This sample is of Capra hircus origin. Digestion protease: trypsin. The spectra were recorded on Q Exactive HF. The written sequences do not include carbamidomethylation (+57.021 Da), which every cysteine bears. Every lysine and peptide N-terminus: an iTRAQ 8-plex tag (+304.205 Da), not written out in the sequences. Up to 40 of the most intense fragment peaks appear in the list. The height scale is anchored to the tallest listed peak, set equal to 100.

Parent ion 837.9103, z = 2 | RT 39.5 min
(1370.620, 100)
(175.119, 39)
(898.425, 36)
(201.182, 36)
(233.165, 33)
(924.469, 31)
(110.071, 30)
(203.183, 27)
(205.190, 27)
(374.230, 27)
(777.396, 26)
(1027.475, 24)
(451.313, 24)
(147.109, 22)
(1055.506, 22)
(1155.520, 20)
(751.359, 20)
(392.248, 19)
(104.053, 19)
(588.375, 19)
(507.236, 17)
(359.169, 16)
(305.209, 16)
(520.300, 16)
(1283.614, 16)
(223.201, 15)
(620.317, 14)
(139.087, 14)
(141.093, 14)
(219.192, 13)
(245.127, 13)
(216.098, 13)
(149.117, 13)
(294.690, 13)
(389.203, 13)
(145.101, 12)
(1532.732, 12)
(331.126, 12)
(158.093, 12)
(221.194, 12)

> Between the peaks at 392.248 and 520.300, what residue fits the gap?
The spacing of 128.052 matches glutamine (Q), whose residue mass is 128.059.

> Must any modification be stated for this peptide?
Nope.

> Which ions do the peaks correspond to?
175.119 is y1 +R | 507.236 is y4 +MNS | 620.317 is y5 +L | 751.359 is y6 +M | 898.425 is y7 +F | 1027.475 is y8 +E | 1155.520 is y9 +Q | 392.248 is b1 +S | 520.300 is b2 +Q | 777.396 is b4 +QE | 924.469 is b5 +F | 1055.506 is b6 +M | 158.093 is y1-NH3 | 245.127 is y2-NH3 | 359.169 is y3-NH3 | 104.053 is immonium M

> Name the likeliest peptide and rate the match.
SQQEFMLMNSR
Match confidence: 0.99

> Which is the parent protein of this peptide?
Plasminogen receptor with a C-terminal lysine (PLGRKT, A0A8C2Y112), residues 30 to 40.

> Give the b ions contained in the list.
b1, b2, b4, b5 and b6.

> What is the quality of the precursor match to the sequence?
Calculated m/z: 837.9159; error: -6.7 ppm.